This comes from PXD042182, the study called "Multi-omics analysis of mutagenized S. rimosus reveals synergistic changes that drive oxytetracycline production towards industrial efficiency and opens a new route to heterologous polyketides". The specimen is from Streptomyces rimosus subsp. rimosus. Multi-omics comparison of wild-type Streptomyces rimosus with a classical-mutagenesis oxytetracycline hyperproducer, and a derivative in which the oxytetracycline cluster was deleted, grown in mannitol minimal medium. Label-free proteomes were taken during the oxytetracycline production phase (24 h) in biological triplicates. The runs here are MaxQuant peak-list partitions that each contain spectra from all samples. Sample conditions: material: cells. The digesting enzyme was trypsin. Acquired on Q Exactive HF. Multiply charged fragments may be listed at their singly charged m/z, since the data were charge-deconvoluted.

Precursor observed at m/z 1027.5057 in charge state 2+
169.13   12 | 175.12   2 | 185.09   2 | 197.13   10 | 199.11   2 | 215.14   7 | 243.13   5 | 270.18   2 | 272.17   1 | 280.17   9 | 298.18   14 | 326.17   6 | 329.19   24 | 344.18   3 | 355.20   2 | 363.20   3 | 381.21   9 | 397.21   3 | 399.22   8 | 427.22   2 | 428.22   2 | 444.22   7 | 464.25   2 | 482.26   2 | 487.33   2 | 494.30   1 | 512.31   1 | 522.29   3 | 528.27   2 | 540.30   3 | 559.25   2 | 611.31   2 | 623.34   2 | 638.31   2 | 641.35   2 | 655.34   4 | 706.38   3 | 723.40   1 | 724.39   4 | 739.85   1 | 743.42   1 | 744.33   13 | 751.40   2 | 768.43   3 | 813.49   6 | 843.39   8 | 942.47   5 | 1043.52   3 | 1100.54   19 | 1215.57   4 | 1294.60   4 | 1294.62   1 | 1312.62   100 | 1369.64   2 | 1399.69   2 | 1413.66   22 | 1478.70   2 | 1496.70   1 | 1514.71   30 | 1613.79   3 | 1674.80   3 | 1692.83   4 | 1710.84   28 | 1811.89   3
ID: EITPVTTPDGTVVGQDDGPR (99%)
Theoretical neutral mass: 2052.9964 Da | Precursor error: +0.2 ppm | Backbone bonds with an ion: 17 of 19 | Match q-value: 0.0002 | Protein match: 3-ketoacyl-CoA thiolase (fadA2, A0ABY3Z6I8) | Protein positions: 214-233 | Order taken from the database: E1-I2, G14-Q15
Peak annotations: 169.13 -> int PV-CO, 175.12 -> y1, 197.13 -> int PV, 199.11 -> int TP, 215.14 -> a2, 243.13 -> b2, 272.17 -> y2, 280.17 -> int TPV-H2O, 298.18 -> int TPV, 326.17 -> b3-H2O, 329.19 -> y3, 344.18 -> b3, 399.22 -> int TPVT, 444.22 -> y4, 512.31 -> a5, 522.29 -> b5-H2O, 540.30 -> b5, 559.25 -> y5, 611.31 -> int PVTTPD, 623.34 -> b6-H2O, 641.35 -> b6, 724.39 -> b7-H2O, 744.33 -> y7, 843.39 -> y8, 942.47 -> y9, 1043.52 -> y10, 1100.54 -> y11, 1215.57 -> y12, 1294.60 -> y13-H2O, 1312.62 -> y13, 1413.66 -> y14, 1496.70 -> y15-H2O, 1514.71 -> y15, 1613.79 -> y16, 1692.83 -> y17-H2O, 1710.84 -> y17, 1811.89 -> y18